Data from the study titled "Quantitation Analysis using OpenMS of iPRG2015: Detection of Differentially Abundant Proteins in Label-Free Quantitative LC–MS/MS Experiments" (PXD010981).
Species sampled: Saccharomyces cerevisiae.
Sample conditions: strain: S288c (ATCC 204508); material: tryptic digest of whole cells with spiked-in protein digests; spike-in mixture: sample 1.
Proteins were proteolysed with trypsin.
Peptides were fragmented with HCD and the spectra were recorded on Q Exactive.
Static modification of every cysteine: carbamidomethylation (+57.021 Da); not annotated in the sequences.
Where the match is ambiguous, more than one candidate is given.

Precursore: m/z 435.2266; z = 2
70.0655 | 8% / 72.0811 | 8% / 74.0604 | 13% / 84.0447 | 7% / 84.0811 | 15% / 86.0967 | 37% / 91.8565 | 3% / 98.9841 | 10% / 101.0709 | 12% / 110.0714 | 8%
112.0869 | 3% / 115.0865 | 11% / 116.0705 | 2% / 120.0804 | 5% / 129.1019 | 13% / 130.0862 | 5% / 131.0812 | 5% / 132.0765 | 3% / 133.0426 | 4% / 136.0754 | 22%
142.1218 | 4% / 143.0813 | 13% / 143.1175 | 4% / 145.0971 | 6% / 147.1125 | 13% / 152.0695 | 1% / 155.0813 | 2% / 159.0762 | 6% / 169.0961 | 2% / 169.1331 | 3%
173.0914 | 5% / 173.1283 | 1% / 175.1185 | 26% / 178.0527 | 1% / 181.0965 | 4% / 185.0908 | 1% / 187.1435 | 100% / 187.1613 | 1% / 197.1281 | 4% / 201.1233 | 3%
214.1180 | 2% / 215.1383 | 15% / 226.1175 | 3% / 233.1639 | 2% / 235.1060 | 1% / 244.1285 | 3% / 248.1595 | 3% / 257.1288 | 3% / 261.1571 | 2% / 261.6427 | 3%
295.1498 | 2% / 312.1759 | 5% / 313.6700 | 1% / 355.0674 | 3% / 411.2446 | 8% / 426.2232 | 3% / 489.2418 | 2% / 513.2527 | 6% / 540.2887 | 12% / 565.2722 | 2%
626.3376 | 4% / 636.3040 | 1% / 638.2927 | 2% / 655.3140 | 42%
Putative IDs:
1) TIDEVHR (0.99)
Modifications: none
Chemical formula: C36H60N12O13
Monoisotopic mass: 868.4403 Da
Precursor error: -1.9 ppm
Matched intensity: 57%
From protein: Saccharopine dehydrogenase [NADP(+), L-glutamate-forming] (LYS9, P38999)
Position in protein: 136-142
Species: Saccharomyces cerevisiae
Neutral mass: 868.439 Da
Identified fragments:
70.0655 | 8% = ? / 72.0811 | 8% = imm V / 74.0604 | 13% = a1 / 84.0447 | 7% = imm E-H2O / 84.0811 | 15% = ? / 86.0967 | 37% = imm L/I / 91.8565 | 3% = ? / 98.9841 | 10% = ? / 101.0709 | 12% = ? / 110.0714 | 8% = imm H
112.0869 | 3% = imm R-NH3 / 115.0865 | 11% = ? / 116.0705 | 2% = ? / 120.0804 | 5% = ? / 129.1019 | 13% = ? / 130.0862 | 5% = ? / 131.0812 | 5% = ? / 132.0765 | 3% = ? / 133.0426 | 4% = ? / 136.0754 | 22% = ?
142.1218 | 4% = ? / 143.0813 | 13% = ? / 143.1175 | 4% = ? / 145.0971 | 6% = ? / 147.1125 | 13% = ? / 152.0695 | 1% = ? / 155.0813 | 2% = ? / 159.0762 | 6% = ? / 169.0961 | 2% = ? / 169.1331 | 3% = ?
173.0914 | 5% = ? / 173.1283 | 1% = ? / 175.1185 | 26% = y1 / 178.0527 | 1% = ? / 181.0965 | 4% = ? / 185.0908 | 1% = ? / 187.1435 | 100% = a2 / 187.1613 | 1% = ? / 197.1281 | 4% = b2-H2O / 201.1233 | 3% = ?
214.1180 | 2% = ? / 215.1383 | 15% = b2 / 226.1175 | 3% = ? / 233.1639 | 2% = ? / 235.1060 | 1% = ? / 244.1285 | 3% = ? / 248.1595 | 3% = ? / 257.1288 | 3% = ? / 261.1571 | 2% = ? / 261.6427 | 3% = y4-H2O++
295.1498 | 2% = y2-NH3 / 312.1759 | 5% = y2 / 313.6700 | 1% = ? / 355.0674 | 3% = ? / 411.2446 | 8% = y3 / 426.2232 | 3% = p-H2O++ / 489.2418 | 2% = ? / 513.2527 | 6% = ? / 540.2887 | 12% = y4 / 565.2722 | 2% = ?
626.3376 | 4% = ? / 636.3040 | 1% = ? / 638.2927 | 2% = y5-NH3 / 655.3140 | 42% = y5